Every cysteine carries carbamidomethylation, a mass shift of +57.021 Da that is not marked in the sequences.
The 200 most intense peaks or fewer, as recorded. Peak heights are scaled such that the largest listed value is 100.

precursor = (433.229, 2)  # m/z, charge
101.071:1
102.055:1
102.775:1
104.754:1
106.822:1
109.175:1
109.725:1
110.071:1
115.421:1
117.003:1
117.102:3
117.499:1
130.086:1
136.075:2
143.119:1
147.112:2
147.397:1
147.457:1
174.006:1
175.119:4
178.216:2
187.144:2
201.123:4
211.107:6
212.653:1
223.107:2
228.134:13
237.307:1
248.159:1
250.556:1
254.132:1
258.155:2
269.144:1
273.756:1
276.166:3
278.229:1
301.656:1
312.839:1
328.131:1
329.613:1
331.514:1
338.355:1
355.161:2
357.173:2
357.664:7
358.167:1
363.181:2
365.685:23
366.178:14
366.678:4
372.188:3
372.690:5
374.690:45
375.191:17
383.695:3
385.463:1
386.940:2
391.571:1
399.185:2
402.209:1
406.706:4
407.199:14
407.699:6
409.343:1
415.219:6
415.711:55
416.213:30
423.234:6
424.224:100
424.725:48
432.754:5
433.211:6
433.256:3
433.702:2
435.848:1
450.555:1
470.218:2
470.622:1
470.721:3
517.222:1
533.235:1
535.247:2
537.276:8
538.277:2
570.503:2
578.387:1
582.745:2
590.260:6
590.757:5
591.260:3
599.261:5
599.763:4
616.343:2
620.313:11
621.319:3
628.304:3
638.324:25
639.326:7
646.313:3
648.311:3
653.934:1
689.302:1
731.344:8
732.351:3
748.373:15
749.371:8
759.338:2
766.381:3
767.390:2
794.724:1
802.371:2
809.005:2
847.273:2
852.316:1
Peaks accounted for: 175.119 is y1 | 276.166 is y2 | 423.234 is y3 | 537.276 is y4 | 269.144 is y4++ | 638.324 is y5 | 766.381 is y6 | 383.695 is y6++ | 228.134 is b2 | 258.155 is y2-H2O | 620.313 is y5-H2O | 748.373 is y6-H2O | 374.690 is y6-H2O++ | 211.107 is b2-NH3 | 424.224 is p-H2O++ | 101.071 is immonium Q | 375.191 is y6-H2O++ M+1 | 424.725 is p-H2O++ M+1 | 538.277 is y4 M+1 | 621.319 is y5-H2O M+1 | 639.326 is y5 M+1 | 749.371 is y6-H2O M+1 | 767.390 is y6 M+1
Plausible peptides:
#1 VQTNFTR | 99%
Mods: none
Calculated mass: 864.4454 Da
Matched intensity: 51%
Order not shown by the fragments: none

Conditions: Sample conditions: run type: standard. The peptide ions were fragmented by HCD. These are synthetic peptides, not a digest.